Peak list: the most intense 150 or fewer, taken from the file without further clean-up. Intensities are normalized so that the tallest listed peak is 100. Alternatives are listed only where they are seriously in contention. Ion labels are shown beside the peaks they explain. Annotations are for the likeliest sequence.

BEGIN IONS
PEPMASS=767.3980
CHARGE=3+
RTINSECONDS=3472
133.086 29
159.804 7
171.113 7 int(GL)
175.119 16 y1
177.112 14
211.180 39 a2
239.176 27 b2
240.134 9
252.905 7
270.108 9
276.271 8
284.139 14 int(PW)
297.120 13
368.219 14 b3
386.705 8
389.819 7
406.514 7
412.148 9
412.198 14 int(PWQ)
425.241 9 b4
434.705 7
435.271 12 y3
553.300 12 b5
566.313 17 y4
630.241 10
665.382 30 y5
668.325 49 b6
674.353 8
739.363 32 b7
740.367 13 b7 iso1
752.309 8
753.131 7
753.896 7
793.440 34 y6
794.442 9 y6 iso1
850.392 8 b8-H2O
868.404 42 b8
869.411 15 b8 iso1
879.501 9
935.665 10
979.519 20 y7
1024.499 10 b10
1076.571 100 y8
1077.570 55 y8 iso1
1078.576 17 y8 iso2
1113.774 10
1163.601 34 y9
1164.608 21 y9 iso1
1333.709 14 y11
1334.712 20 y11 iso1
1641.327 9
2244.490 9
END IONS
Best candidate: [Delta:H(2)C(2)]-IVEGQDAEVGLSPWQVMLFR (90%)
Modified residues: an acetaldehyde adduct on the N-terminus | Calculated mass: 2299.1671 Da | Error: +2.2 ppm | Intensity explained: 76% | Bonds covered: 17 of 19 | Species: Bos taurus | Observed mass: 2299.172 Da | Order not fixed by the main ion series: I1-V2, L18-F19

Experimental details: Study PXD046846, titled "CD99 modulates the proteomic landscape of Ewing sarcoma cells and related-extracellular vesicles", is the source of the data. organism=Homo sapiens. Vesicles precipitated from 24 h conditioned medium (vesicle-depleted serum) with ExoQuick-TC, desalted, RIPA lysis, acetone precipitation, reduction/alkylation, trypsin digestion; C18 UHPLC, Q Exactive Plus, positive mode, data-dependent top 10 HCD, label-free MaxQuant quantification. Sample details: strain: TC-71; material: extracellular vesicles from cell culture medium; health: Ewing sarcoma; medium: IMDM with 10% vesicle-depleted fetal bovine serum; time: 24 h conditioning; extract: RIPA lysate, tryptic digest. Proteins were digested with trypsin.